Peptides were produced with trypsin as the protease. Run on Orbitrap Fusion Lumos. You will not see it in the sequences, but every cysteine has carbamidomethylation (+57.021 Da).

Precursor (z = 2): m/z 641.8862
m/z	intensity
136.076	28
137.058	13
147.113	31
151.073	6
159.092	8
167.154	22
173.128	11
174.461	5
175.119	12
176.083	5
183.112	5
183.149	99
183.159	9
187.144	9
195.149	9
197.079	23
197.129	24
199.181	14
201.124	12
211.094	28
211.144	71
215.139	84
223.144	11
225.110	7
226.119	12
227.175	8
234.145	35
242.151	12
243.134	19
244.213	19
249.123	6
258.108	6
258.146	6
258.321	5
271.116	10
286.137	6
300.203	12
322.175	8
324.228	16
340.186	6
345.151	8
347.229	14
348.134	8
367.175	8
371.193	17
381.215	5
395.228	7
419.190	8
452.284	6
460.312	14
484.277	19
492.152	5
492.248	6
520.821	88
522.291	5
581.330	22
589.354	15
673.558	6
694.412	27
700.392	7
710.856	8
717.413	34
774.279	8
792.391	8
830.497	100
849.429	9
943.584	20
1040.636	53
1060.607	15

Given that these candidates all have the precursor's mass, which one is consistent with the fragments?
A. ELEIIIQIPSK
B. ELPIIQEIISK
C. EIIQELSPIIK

B fits best. Matching the b and y ions to the spectrum gives 5 for A, 13 for B and 5 for C.

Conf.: 99%
Fragment matches: 147.113 = y(1) | 234.145 = y(2) | 347.229 = y(3) | 460.312 = y(4) | 589.354 = y(5) | 717.413 = y(6) | 830.497 = y(7) | 943.584 = y(8) | 1040.636 = y(9) | 520.821 = y(9)^2 | 243.134 = b(2) | 340.186 = b(3) | 694.412 = b(6) | 700.392 = y(6)-17 | 322.175 = b(3)-18 | 215.139 = a(2) | 173.128 = internal IS-28 | 183.112 = internal IS-18 | 183.149 = internal LP-28 | 199.181 = internal II-28 | 201.124 = internal IS | 211.144 = internal LP | 227.175 = internal II | 242.151 = internal IQ | 258.108 = internal QE | 324.228 = internal LPI | 371.193 = internal IQE | 452.284 = internal PIIQ | 484.277 = internal IIQE | 581.330 = internal PIIQE